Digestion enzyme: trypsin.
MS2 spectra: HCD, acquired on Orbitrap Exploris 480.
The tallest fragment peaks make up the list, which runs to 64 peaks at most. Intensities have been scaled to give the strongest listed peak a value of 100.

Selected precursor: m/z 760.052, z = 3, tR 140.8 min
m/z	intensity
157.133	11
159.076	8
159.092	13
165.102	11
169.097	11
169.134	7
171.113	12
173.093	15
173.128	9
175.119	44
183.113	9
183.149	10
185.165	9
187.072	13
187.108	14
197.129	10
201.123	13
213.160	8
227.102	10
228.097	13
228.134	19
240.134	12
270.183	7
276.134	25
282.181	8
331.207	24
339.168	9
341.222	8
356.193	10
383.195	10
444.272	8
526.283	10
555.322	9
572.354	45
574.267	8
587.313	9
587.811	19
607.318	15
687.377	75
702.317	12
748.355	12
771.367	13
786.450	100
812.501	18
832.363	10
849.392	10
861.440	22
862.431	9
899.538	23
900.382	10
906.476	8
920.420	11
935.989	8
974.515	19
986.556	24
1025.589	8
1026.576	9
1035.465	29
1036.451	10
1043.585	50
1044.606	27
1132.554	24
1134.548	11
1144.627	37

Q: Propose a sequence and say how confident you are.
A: LNQW[Dioxidation]QFADVTGSLVDQLGVR
Estimated probability: 90%
Other candidates: -

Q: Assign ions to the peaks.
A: 159.076 [TG internal], 159.092 [immonium W], 171.113 [LG internal], 173.128 [VT-CO internal], 175.119 [y1], 183.113 [VT-H2O internal], 185.165 [LV-CO internal], 187.072 [AD internal], 201.123 [VT internal], 213.160 [LV internal], 228.134 [b2], 270.183 [LGV internal], 276.134 [QF internal], 331.207 [y3], 339.168 [b3-NH3], 356.193 [b3], 555.322 [y5-NH3], 572.354 [y5], 574.267 [b4], 687.377 [y6], 702.317 [b5], 786.450 [y7], 832.363 [b6-NH3], 849.392 [b6], 899.538 [y8], 920.420 [b7], 986.556 [y9], 1025.589 [y10-H2O], 1026.576 [y10-NH3], 1035.465 [b8], 1043.585 [y10], 1144.627 [y11]

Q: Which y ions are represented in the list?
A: y1, y3, y5, y6, y7, y8, y9, y10 and y11.

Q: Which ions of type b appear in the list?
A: b2, b3, b4, b5, b6, b7 and b8.

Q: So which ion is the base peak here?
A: The identity of the m/z 786.450 peak is y7: the last 7 residues (VDQLGVR), charge 1+.